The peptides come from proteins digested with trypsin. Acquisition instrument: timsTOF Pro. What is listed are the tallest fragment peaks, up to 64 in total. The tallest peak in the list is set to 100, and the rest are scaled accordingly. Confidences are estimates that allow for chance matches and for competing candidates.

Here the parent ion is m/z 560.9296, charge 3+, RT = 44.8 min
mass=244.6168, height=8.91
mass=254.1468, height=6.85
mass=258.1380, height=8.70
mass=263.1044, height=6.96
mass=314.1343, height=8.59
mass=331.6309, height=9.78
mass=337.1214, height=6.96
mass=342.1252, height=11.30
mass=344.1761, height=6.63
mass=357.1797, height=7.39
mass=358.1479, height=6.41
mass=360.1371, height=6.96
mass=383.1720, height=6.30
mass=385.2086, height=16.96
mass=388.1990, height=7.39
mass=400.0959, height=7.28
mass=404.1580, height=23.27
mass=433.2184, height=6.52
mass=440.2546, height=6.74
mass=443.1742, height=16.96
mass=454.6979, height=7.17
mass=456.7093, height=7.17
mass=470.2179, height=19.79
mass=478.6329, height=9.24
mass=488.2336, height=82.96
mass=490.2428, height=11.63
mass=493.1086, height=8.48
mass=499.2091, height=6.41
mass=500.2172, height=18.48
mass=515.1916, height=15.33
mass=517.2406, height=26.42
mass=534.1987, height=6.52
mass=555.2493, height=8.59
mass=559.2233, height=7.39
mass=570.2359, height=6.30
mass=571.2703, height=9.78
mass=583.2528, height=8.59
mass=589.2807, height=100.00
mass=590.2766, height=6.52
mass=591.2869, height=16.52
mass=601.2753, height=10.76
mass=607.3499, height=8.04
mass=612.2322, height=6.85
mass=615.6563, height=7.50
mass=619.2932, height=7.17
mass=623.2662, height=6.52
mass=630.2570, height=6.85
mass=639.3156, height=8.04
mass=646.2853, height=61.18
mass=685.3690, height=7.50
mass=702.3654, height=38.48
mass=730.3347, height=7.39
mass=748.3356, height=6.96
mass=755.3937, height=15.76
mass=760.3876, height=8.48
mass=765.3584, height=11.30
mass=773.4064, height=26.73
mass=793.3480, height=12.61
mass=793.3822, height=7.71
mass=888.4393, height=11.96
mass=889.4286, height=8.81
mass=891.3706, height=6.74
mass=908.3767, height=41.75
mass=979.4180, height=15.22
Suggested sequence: C(+57.02)KDIEFDAITPDEK (confidence 99%)
PTMs: carbamidomethylation on C1; Calculated monoisotopic mass: 1679.7713 Da; Mass error: -2.5 ppm; Cleavages seen: 8 of 13; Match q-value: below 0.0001; Neutral mass: 1679.767 Da; Stretches of unproven order: C1-D3, P11-K14
Interpreted peaks: y4 = 488.2336, y4^2 = 244.6168, y5 = 589.2807, y6 = 702.3654, y7 = 773.4064, y8 = 888.4393, y11^2 = 639.3156, b3 = 404.1580, b4 = 517.2406, b5 = 646.2853, b6 = 793.3480, b7 = 908.3767, b7^2 = 454.6979, b8 = 979.4180, y4-18 = 470.2179, y5-18 = 571.2703, y7-18 = 755.3937, b4-17 = 500.2172, a6 = 765.3584, prec-17^3 = 555.2493, internal-FD = 263.1044, internal-TPD = 314.1343, internal-TPDE = 443.1742